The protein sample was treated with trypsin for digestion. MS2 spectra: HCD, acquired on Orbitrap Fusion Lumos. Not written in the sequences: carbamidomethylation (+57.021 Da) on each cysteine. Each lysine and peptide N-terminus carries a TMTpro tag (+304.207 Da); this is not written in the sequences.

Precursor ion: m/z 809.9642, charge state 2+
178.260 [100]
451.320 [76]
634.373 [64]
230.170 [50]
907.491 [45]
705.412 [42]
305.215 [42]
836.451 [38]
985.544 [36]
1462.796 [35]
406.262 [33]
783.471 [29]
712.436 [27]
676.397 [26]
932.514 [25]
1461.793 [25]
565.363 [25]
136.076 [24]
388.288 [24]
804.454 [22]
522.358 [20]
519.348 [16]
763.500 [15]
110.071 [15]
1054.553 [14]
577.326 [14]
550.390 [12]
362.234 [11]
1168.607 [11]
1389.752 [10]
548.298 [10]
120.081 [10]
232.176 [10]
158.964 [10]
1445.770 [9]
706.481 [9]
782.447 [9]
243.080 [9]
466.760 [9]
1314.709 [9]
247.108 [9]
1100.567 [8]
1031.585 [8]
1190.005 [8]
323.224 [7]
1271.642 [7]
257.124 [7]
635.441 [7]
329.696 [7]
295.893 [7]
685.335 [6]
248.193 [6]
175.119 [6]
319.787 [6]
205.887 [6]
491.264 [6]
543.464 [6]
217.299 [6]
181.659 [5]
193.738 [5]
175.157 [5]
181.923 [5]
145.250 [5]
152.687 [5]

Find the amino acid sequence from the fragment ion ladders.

A precursor at m/z 809.9642 with charge 2+ means a neutral mass of 1617.914 Da.

The y series is read from the C-terminus and starts from water plus a proton (19.018):
y1 451.320: +432.302 = K(+304.21)
y2 565.363: +114.043 = N
y3 712.436: +147.073 = F
y4 783.471: +71.035 = A
y6 985.544: +202.073 = a gap that may be A + M, or D + S (this step gives no order)
y7 1100.567: +115.023 = D
Spacing between the final y ion and MH+: 518.35 = a gap that may be L/I + T, after taking off the terminal +304.21 (this step gives no order)

The b series is read from the N-terminus and starts from a proton (1.007):
b1 406.262: +405.255 = T with the terminal +304.21
b2 519.348: +113.086 = L/I
b3 634.373: +115.025 = D
b4 705.412: +71.039 = A
b5 836.451: +131.039 = M
b6 907.491: +71.040 = A
b7 1054.553: +147.062 = F
b8 1168.607: +114.054 = N
From the final b ion to the whole peptide (MH+ minus water): 432.30 = K(+304.21)

The sequence assigned to this spectrum is TLDAMAFNK, and its computed mass is 1617.905 Da. The mass differences alone cannot distinguish L from I.

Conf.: very strong
Marked peaks: {"120.081": "Imm-F", "305.215": "tag ion", "406.262": "b1", "451.320": "y1", "519.348": "b2", "565.363": "y2", "634.373": "b3", "705.412": "b4", "712.436": "y3", "783.471": "y4", "836.451": "b5", "907.491": "b6", "985.544": "y6", "1054.553": "b7", "1100.567": "y7", "1168.607": "b8"}